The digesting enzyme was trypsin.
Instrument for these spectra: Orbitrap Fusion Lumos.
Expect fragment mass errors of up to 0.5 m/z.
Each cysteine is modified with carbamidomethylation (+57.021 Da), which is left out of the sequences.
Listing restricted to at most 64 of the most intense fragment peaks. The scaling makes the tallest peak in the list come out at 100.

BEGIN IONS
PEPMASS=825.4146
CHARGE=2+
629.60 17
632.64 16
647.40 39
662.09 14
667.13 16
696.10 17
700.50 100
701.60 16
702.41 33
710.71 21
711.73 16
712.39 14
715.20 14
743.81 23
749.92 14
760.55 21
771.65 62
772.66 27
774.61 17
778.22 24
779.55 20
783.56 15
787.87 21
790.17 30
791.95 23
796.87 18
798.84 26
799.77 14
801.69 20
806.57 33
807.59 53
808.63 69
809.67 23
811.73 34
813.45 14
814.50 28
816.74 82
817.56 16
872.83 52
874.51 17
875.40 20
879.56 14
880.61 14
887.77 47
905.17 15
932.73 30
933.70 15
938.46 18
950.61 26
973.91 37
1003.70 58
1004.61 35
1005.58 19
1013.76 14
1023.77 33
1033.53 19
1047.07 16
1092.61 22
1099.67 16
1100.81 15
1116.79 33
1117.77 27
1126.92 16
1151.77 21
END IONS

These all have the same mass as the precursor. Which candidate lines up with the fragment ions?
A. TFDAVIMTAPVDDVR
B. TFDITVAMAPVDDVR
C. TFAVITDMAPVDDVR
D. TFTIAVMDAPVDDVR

Result: A, TFDAVIMTAPVDDVR.

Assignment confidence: 0.99
Labelled peaks: b6-H2O at 629.60 | b6 at 647.40 | y6 at 700.50 | y6 13C at 701.60 | b7-H2O at 760.55 | y7 at 771.65 | y7 13C at 772.66 | prec-H2O(2+) at 816.74 | y8 at 872.83 | b8 at 879.56 | b9 at 950.61 | y9 at 1003.70 | y9 13C at 1004.61 | y10 at 1116.79 | y10 13C at 1117.77